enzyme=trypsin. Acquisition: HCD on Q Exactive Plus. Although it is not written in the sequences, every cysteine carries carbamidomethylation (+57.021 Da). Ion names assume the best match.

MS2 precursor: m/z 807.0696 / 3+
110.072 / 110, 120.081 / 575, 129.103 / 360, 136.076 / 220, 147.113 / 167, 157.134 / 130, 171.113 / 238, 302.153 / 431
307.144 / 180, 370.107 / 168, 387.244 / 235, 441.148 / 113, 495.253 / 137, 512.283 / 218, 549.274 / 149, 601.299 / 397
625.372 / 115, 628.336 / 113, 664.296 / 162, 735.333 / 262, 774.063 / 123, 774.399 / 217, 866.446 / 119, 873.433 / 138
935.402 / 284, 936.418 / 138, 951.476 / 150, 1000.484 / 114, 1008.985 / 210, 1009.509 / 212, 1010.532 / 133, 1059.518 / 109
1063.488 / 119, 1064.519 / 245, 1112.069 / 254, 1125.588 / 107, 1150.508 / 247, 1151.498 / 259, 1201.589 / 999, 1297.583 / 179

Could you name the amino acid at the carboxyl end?
That is lysine (K).

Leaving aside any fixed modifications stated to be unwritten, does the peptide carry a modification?
No modifications to list.

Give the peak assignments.
y1 (147.113); y2 (307.144); y4 (549.274); y5 (664.296); y6 (735.333); y8 (935.402); y9 (1063.488); y10 (1150.508); y11 (1297.583); b5 (512.283); b6 (625.372); y1-H2O (129.103); b5-NH3 (495.253); a2 (157.134); imm. F (120.081)

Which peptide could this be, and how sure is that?
ALNNVLQQQLFSQEAADEICK
How sure: very strong, 99%
Lower-ranked matches: -